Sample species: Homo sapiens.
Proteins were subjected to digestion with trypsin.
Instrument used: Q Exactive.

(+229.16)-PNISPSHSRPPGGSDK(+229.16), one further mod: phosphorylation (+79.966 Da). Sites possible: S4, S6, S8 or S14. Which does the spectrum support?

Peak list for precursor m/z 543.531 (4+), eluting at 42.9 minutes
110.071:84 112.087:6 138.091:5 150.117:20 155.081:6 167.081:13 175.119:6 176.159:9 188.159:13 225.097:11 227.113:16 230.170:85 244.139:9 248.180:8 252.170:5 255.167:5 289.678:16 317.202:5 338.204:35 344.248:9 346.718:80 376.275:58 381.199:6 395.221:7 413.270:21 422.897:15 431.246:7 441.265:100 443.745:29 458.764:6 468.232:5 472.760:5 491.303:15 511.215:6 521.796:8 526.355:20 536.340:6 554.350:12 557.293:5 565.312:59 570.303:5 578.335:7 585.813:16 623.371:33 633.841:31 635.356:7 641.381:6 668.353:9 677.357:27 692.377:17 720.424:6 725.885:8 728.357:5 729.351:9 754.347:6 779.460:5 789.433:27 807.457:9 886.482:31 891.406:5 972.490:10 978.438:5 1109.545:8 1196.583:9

The fragment evidence, y(11)++ at 677.357 and y(12)++ at 725.885, agrees with S4 but not with S6. Modification at S4 explains y(9)++ at 565.312, y(10)++ at 633.841 and y(11)++ at 677.357; modification at S8 does not. Agreement with y(9)++ at 565.312, y(10)++ at 633.841 and y(7) at 886.482 is found for S4 but not for S14. It is on S4, making the peptide (+229.16)-PNIS(+79.97)PSHSRPPGGSDK(+229.16).

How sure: 0.90
Runners-up: (+229.16)-PNISPS(+79.97)HSRPPGGSDK(+229.16), probability 0.10
Ions assigned for the leading candidate: b(2) = 441.265; tag ion = 230.170; imm(H) = 110.071; y(9)++ = 565.312; y(1) = 376.275; b(4)-H3PO4 = 623.371; y(10)++ = 633.841; y(7) = 886.482; y(7)++ = 443.745; y(6) = 789.433; y(11)++ = 677.357; a(2) = 413.270; a(3) = 526.355; y(5) = 692.377; y(2) = 491.303; y(10)+++ = 422.897; b(3) = 554.350; int SH = 225.097; int SR = 244.139; b(6)-H3PO4 = 807.457; y(11)-H2O++ = 668.353; y(8)++ = 521.796; y(12)++ = 725.885; y(4) = 635.356; y(6)++ = 395.221; y(3) = 578.335; int PPGGSD = 511.215; int HSR = 381.199; b(5)-H3PO4 = 720.424; imm(R-NH3) = 112.087; b(3)-H2O = 536.340; int PG = 155.081; int SHSR = 468.232; b(7)-H3PO4++ = 472.760